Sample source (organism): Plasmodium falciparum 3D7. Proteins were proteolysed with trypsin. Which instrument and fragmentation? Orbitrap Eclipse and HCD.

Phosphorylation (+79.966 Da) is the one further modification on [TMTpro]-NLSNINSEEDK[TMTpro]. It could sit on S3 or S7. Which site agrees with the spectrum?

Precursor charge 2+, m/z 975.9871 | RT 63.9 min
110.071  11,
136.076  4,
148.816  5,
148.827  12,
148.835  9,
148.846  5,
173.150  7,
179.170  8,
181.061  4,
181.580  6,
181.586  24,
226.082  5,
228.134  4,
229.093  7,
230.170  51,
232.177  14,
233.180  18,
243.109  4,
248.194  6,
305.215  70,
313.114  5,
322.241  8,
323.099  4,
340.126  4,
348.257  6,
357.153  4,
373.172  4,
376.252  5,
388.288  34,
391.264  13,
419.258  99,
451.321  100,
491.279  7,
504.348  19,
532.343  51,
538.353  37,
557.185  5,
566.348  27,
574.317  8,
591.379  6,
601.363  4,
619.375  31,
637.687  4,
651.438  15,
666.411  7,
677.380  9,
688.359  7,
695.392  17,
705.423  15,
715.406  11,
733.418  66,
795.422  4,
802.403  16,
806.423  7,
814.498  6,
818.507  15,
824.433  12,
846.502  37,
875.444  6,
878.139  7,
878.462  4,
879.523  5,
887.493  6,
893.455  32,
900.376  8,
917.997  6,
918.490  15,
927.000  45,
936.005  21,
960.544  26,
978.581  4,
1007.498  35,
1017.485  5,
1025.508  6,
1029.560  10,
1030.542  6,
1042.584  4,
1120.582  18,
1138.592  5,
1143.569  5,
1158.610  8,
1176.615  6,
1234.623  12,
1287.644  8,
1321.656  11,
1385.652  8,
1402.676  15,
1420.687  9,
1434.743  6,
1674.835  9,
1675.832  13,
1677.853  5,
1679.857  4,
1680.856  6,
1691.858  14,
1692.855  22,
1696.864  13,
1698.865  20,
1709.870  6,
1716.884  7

Modification site S7, peptide [TMTpro]-NLSNINS[Phospho]EEDK[TMTpro]. Take b3 at 619.375, b4 at 733.418 and b5 at 846.502: this evidence fits S7 and not S3.

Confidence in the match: 0.99
Interpreted peaks:
- 228.134: internal NI
- 305.215: cleaved tag
- 391.264: a1
- 419.258: b1
- 451.321: y1
- 504.348: a2
- 532.343: b2
- 566.348: y2
- 591.379: a3
- 601.363: b3-H2O
- 619.375: b3
- 677.380: y3-H2O
- 695.392: y3
- 705.423: a4
- 715.406: b4-H2O
- 733.418: b4
- 806.423: y4-H2O
- 818.507: a5
- 824.433: y4
- 846.502: b5
- 893.455: y5-H3PO4
- 927.000: p-H3PO4^2
- 960.544: b6
- 1007.498: y6-H3PO4
- 1029.560: b7-H3PO4
- 1120.582: y7-H3PO4
- 1158.610: b8-H3PO4
- 1234.623: y8-H3PO4
- 1287.644: b9-H3PO4
- 1321.656: y9-H3PO4
- 1402.676: b10-H3PO4
- 1434.743: y10-H3PO4